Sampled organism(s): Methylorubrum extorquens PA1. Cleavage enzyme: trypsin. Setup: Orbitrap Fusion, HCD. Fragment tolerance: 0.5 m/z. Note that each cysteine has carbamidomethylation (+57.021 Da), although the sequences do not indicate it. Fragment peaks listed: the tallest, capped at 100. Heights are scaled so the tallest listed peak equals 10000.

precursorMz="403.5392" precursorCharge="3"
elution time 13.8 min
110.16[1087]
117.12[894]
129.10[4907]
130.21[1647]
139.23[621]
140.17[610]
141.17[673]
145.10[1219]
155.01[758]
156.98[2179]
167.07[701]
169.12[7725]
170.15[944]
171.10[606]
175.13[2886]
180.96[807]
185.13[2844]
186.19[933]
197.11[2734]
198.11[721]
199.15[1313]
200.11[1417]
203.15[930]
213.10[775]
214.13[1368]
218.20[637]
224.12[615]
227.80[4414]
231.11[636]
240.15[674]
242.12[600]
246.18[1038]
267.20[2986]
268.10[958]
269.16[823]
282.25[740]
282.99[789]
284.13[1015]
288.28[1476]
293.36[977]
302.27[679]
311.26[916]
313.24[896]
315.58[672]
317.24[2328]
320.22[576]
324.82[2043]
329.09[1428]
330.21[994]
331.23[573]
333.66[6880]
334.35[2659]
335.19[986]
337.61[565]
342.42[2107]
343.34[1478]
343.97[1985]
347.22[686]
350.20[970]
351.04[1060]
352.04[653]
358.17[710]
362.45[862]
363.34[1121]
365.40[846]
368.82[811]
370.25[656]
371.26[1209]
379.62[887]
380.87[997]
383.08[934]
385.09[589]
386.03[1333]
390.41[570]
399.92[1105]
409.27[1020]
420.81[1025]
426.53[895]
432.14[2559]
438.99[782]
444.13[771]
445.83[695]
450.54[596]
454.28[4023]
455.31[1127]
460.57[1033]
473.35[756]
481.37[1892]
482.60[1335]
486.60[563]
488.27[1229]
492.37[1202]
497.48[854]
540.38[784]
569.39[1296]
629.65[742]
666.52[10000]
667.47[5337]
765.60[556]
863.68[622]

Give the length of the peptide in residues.
12 residues long.

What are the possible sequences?
SGTTPVPDHAAR (prob. 99%)

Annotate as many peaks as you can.
m/z 110.16: H immonium
m/z 117.12: a2
m/z 145.10: b2
m/z 175.13: y1
m/z 218.20: a3
m/z 227.80: y4(2+)
m/z 246.18: y2 or b3
m/z 317.24: y3
m/z 333.66: y6(2+)
m/z 347.22: b4
m/z 444.13: b5
m/z 454.28: y4
m/z 455.31: y4 isotope
m/z 569.39: y5
m/z 666.52: y6
m/z 667.47: y6 isotope
m/z 765.60: y7

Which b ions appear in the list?
b2, b4 and b5.